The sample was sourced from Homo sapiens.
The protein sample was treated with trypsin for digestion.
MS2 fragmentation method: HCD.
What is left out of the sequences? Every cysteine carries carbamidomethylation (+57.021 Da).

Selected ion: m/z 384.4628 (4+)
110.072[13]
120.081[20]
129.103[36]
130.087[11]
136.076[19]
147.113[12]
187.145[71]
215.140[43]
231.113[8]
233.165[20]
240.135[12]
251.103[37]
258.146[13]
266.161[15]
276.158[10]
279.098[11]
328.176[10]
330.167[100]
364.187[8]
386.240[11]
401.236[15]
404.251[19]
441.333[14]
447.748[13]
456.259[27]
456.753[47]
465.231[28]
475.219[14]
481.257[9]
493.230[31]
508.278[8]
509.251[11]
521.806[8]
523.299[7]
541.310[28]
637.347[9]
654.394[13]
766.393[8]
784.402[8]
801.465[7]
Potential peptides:
* TIDYIQFLHKEK - very strong, 99%
Formula: C72H111N17O20 | Mass error: +1.9 ppm | Matched intensity: 79% | Protein: Max-like protein X (MLX, Q9UH92) | Order taken from the database: T1-I2, I5-Q6
What each peak is: Imm-H 110.072, Imm-F 120.081, y1-H2O 129.103, y1-NH3 130.087, Imm-Y 136.076, y1 147.113, a2 187.145, b2 215.140, internal-DY-CO 251.103, y2-H2O 258.146, internal-HK 266.161, y2 276.158, internal-DY 279.098, b3 330.167, y3-H2O 386.240, y6 2+ 401.236, y3 404.251, y7-H2O 2+ 456.259, y7-NH3 2+ 456.753, b4-H2O 475.219, b4 493.230, y8 2+ 521.806, y4-H2O 523.299, y4 541.310, y5 654.394, y6 801.465